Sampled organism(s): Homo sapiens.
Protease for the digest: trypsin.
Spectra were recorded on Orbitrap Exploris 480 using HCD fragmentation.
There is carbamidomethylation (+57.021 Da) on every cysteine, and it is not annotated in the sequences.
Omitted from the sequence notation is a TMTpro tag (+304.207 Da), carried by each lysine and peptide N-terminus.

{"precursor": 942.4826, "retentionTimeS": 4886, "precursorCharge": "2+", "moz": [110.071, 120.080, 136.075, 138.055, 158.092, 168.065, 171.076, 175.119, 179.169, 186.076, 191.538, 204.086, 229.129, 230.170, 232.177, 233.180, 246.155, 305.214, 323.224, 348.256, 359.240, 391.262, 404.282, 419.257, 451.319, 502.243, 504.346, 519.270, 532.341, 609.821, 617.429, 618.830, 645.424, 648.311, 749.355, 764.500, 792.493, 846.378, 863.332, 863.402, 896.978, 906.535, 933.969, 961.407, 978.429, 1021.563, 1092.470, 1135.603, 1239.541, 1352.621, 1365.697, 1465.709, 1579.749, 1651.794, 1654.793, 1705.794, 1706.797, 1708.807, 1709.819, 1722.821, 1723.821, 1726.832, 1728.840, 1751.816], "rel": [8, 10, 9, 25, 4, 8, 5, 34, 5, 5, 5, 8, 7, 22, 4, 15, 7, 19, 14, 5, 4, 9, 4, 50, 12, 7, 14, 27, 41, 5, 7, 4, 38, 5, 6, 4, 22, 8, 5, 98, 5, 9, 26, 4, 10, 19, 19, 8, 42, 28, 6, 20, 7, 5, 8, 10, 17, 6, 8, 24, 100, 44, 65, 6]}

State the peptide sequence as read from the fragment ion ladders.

Neutral mass 1882.951 Da (precursor m/z 942.4826, 2+).

y series, read from the C-terminus, starting from water plus a proton (19.018):
y1 175.119: +156.101 = R
y2 246.155: +71.036 = A
y3 359.240: +113.085 = L/I
y4 519.270: +160.030 = C(+57.02)
y5 648.311: +129.041 = E
y6 749.355: +101.044 = T
y7 863.402: +114.047 = N
y8 978.429: +115.027 = D
y9 1092.470: +114.041 = N
y10 1239.541: +147.071 = F
y11 1352.621: +113.080 = L/I
y12 1465.709: +113.088 = L/I
MH+ minus the last y ion: 418.25 = N with the terminal +304.21

b series | from N-terminus | start H+ (1.007):
b1 419.257: +418.250 = N with the terminal +304.21
b2 532.341: +113.084 = L/I
b3 645.424: +113.083 = L/I
b4 792.493: +147.069 = F
b5 906.535: +114.042 = N
b6 1021.563: +115.028 = D
b7 1135.603: +114.040 = N
b9 1365.697: +230.094 = possibly E + T, or M + V

NLLFNDNTECLAR matches; calculated mass 1882.953 Da. The masses do not tell L from I, so that choice is not read from the ladders.

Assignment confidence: 99%
Identified fragments:
| m/z | ion |
|---|---|
| 120.080 | immonium F |
| 158.092 | y1-NH3 |
| 175.119 | y1 |
| 229.129 | y2-NH3 |
| 246.155 | y2 |
| 305.214 | tag ion |
| 359.240 | y3 |
| 391.262 | a1 |
| 419.257 | b1 |
| 502.243 | y4-NH3 |
| 504.346 | a2 |
| 519.270 | y4 |
| 532.341 | b2 |
| 617.429 | a3 |
| 645.424 | b3 |
| 648.311 | y5 |
| 749.355 | y6 |
| 764.500 | a4 |
| 792.493 | b4 |
| 846.378 | y7-NH3 |
| 863.402 | y7 |
| 906.535 | b5 |
| 933.969 | prec-NH3++ |
| 961.407 | y8-NH3 |
| 978.429 | y8 |
| 1021.563 | b6 |
| 1092.470 | y9 |
| 1135.603 | b7 |
| 1239.541 | y10 |
| 1352.621 | y11 |
| 1365.697 | b9 |
| 1465.709 | y12 |